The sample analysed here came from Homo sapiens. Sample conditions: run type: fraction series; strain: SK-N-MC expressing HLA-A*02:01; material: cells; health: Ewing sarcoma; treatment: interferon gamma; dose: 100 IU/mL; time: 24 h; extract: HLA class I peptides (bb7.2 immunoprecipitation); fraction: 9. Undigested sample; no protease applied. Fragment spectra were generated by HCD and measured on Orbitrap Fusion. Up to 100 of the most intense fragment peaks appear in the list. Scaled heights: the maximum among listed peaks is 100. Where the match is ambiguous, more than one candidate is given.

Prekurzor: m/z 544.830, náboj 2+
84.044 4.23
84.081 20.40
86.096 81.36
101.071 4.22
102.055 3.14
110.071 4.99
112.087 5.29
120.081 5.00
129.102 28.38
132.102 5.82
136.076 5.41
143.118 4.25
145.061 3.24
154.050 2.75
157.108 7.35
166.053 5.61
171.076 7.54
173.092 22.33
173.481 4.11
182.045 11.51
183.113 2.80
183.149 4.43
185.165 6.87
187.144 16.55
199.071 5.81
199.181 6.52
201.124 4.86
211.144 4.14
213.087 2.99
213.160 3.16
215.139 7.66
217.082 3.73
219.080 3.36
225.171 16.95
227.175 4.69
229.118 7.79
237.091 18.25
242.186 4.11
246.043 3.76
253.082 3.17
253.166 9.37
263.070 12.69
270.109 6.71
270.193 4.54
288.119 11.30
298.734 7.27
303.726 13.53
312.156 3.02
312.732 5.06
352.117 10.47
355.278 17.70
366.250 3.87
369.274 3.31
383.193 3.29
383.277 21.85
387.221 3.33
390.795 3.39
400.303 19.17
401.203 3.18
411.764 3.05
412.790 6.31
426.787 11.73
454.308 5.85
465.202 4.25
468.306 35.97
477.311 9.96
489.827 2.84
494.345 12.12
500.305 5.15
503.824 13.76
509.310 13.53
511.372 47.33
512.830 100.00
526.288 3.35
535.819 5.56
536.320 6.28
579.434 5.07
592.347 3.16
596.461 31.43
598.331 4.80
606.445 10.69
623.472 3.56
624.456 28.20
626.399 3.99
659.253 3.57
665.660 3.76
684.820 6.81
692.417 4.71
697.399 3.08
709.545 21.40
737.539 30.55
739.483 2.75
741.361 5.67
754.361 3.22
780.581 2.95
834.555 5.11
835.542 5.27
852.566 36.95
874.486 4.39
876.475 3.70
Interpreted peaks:
237.091 y2
352.117 y3
465.202 y4
270.193 b2
383.277 b3
511.372 b4
624.456 b5
312.732 b5++
737.539 b6
369.274 b6++
852.566 b7
426.787 b7++
500.305 b8++
173.092 y2-CH4SO
219.080 y2-H2O
288.119 y3-CH4SO
401.203 y4-CH4SO
253.166 b2-NH3
366.250 b3-NH3
494.345 b4-NH3
606.445 b5-H2O
303.726 b5-H2O++
834.555 b7-H2O
835.542 b7-NH3
355.278 a3
596.461 a5
709.545 a6
512.830 precursor-CH4SO++
535.819 precursor-H2O++
536.320 precursor-NH3++
84.081 imm(K-NH3)
86.096 imm(L/I)
112.087 imm(R-NH3)
Assignment: RLLKILDM(+15.99)A 99%
PTMs: oxidation on M8 | Backbone bonds with an ion: 7 of 8 | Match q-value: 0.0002 | Protein match: Guanylate-binding protein 4 (GBP4, Q96PP9) | Species: Homo sapiens | Neutral mass: 1087.645 Da | Stretches of unproven order: R1-L2